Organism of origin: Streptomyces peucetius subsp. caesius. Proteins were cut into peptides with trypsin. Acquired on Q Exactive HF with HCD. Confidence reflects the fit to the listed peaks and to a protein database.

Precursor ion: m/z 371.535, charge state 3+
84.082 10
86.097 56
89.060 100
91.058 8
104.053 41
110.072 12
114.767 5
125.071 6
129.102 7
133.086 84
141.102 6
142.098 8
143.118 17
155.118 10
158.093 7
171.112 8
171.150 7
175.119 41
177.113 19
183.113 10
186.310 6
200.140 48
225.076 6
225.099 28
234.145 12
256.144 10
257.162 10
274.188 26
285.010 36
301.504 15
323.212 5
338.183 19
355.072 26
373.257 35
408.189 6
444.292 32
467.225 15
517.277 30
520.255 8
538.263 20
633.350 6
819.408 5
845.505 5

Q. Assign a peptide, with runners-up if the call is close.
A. SHLEAMAVVR 99%

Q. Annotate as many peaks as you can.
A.
86.097	L/I immonium
104.053	M immonium
110.072	H immonium
143.118	internal AV-CO
158.093	y(1)-NH3
171.112	internal AV
175.119	y(1)
225.099	b(2)
257.162	y(2)-NH3
274.188	y(2)
338.183	b(3)
373.257	y(3)
444.292	y(4)
467.225	b(4)
520.255	b(5)-H2O
538.263	b(5)

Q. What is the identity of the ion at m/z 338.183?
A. Assignment for m/z 338.183: b(3), i.e. the first 3 residues (SHL), charge 1+.

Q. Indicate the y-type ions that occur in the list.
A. y1, y2, y3 and y4.

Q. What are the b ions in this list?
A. b2, b3, b4 and b5.